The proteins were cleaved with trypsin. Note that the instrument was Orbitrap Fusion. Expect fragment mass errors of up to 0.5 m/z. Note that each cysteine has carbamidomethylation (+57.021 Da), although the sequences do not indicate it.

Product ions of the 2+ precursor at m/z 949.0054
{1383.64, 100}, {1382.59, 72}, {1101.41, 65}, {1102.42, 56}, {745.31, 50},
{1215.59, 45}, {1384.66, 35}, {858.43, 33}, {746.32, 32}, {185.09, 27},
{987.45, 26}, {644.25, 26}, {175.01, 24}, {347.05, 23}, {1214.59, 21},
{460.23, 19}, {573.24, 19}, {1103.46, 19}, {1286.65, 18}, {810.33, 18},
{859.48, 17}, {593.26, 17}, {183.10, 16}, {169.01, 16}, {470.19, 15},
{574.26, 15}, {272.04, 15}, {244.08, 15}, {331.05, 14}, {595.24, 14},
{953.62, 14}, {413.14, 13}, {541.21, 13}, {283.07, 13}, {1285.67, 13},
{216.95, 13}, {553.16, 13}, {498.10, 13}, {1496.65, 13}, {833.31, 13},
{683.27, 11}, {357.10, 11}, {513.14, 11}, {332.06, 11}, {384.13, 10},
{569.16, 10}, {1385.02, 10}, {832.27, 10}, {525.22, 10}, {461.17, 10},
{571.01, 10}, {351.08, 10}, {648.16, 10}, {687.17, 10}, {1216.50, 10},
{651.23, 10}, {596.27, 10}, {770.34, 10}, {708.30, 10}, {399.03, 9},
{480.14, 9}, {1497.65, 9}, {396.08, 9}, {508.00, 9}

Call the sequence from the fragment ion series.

The neutral mass of the precursor (m/z 949.0054, 2+) is 1895.996 Da.

y-ion ladder, read starting at the C-terminus, from H2O plus a proton (19.018):
y1 175.01: +155.99 = R
y3 347.05: +172.04 = possibly A + T, or D + G
y4 460.23: +113.18 = L/I
y5 573.24: +113.01 = L/I
y6 644.25: +71.01 = A
y7 745.31: +101.06 = T
y8 858.43: +113.12 = L/I
y9 987.45: +129.02 = E
y10 1101.41: +113.96 = N
y11 1214.59: +113.18 = L/I
y12 1285.67: +71.08 = A
y13 1382.59: +96.92 = P
y14 1496.65: +114.06 = N
Intact peptide (MH+) less the final y ion: 400.35 = a gap of unknown composition

b ladder from the N-terminus, baseline proton = 1.007:
b2 185.09: +184.08 = possibly A + L/I, or P + S
b3 272.04: +86.95 = S
b? 683.27: +411.23 = a gap of unknown composition

b 272.04 plus y 1496.65 differs from the neutral mass plus two protons by 129.32 = E

These steps get as far as {184.08}SENPALNELTALL{172.04}R, leaving the gaps open. Each L may be isoleucine.

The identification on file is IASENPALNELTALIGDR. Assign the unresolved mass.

184.08 Da is IA, whose residues add up to 184.121.
172.04 Da is GD, whose residues add up to 172.048.
Its calculated mass is 1895.995 Da, and the precursor gives 1895.996.

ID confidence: near certain, 99%
Annotation: y1+ at 175.01 | b2+ at 185.09 | a3+ at 244.08 | b3+ at 272.04 | y3+ at 347.05 | y4+ at 460.23 | b5-NH3+ at 498.10 | y5+ at 573.24 | b6-NH3+ at 595.24 | y6+ at 644.25 | b7+ at 683.27 | y7+ at 745.31 | y8+ at 858.43 | y8+ 13C at 859.48 | y9+ at 987.45 | y10+ at 1101.41 | y10+ 13C at 1102.42 | y11+ at 1214.59 | y12+ at 1285.67 | y13+ at 1382.59 | y14+ at 1496.65 | y14+ 13C at 1497.65